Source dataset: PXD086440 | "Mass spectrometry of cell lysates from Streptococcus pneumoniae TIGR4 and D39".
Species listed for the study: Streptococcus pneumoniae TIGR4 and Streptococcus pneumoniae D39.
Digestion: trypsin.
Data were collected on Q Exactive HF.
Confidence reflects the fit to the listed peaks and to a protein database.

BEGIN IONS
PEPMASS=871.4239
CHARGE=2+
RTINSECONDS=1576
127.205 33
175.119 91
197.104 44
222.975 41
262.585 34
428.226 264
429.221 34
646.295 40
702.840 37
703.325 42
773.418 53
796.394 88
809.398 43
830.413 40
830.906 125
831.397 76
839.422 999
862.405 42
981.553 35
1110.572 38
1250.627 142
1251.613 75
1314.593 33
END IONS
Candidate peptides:
1. GRVDGM(ox)EAHGNSQIVR (very likely)
Chemical formula: C69H116N26O25S; Mass error: +0.4 ppm; Explained intensity: 68%; Bonds covered: 4 of 15; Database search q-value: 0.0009; Source protein: Elongation factor G (fusA, Q04MH7); Taxon: Streptococcus pneumoniae; Order taken from the database: G1-D4, G5-M6, E7-H9, G10-V15
Annotated peaks: 175.12 is y1; 197.10 is b2-NH3; 428.23 is b4; 773.42 is y7; 839.42 is p-CH4SO²⁺; 862.41 is p-H2O²⁺; 1110.57 is y10; 1250.63 is y12-CH4SO